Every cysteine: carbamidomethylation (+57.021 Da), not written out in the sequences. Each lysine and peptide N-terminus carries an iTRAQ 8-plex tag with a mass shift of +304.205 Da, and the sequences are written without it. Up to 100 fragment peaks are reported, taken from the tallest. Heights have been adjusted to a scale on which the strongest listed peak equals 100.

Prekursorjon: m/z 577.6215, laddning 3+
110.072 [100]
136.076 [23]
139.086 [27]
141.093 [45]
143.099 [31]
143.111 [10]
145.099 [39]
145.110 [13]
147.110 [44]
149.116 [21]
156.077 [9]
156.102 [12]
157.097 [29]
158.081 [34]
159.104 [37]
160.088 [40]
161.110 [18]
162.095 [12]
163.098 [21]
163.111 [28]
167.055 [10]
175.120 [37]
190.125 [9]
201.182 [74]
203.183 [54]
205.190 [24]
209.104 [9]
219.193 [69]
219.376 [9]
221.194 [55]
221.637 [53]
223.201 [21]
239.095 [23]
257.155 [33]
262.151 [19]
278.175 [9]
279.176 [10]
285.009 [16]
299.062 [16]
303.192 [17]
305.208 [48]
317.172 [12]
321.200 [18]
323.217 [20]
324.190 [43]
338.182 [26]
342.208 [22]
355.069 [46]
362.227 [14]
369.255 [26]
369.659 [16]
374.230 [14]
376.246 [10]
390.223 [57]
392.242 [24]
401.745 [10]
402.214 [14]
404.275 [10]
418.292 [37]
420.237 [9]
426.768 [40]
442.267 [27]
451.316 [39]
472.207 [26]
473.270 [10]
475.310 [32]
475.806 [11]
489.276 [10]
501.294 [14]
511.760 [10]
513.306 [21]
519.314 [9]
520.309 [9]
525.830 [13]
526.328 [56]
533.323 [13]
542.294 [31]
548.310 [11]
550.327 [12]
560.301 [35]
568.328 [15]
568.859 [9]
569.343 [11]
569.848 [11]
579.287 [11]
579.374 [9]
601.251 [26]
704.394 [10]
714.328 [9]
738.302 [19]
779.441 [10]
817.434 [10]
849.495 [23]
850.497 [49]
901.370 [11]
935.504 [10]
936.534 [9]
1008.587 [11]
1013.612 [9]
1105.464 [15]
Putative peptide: HAIGFYHEHCR
Probability correct: 0.99
Competing matches: -
Mods: only the fixed ones; Chemical formula: C70[13C]7H111N24[15N]O19S; Backbone bonds with an ion: 9 of 10; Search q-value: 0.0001; Neutral mass: 1729.843 Da
Marked peaks:
  175.120 y1 +R
  472.207 y3 +HC
  601.251 y4 +E
  738.302 y5 +H
  369.659 y5^2
  901.370 y6 +Y
  1105.464 y8 +GF
  442.267 b1 +H
  221.637 b1^2
  513.306 b2 +A
  257.155 b2^2
  342.208 b4^2 +IG
  110.072 immonium H
  136.076 immonium Y

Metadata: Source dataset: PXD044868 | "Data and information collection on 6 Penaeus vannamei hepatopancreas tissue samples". Taxonomy: Penaeus vannamei. Enzymatic digestion was performed using trypsin. MS used: Q Exactive HF.